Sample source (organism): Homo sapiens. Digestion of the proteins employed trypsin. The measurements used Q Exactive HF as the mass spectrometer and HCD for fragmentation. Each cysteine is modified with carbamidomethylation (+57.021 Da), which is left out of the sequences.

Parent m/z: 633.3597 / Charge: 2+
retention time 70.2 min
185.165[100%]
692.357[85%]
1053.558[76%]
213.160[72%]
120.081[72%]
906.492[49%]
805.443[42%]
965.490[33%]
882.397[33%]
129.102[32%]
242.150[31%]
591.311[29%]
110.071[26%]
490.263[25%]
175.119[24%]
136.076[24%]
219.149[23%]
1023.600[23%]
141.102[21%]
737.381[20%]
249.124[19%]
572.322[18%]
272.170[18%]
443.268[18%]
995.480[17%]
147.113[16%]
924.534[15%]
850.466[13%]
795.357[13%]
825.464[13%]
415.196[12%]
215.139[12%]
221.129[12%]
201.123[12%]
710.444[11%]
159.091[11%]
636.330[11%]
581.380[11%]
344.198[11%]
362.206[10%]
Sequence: IVFTITTGAGSAK
Certainty: 99%
PTMs: none | Calculated mass: 1264.7027 Da | Error: +1.7 ppm | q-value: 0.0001 | From protein: Histone-lysine N-methyltransferase, H3 lysine-79 specific (DOT1L, Q8TEK3) | Taxon: Homo sapiens | Neutral mass: 1264.705 Da | Residues whose order the peaks leave open: I1-V2, G8-A9, G10-A12
Explained peaks: 120.08 = immonium F, 129.10 = y1-H2O, 147.11 = y1, 185.17 = a2, 201.12 = y2-NH3, 213.16 = b2, 215.14 = int TI, 221.13 = int FT-CO, 249.12 = int FT, 344.20 = y4-H2O, 362.21 = y4, 443.27 = b4-H2O, 490.26 = y6, 591.31 = y7, 692.36 = y8, 805.44 = y9, 906.49 = y10, 1053.56 = y11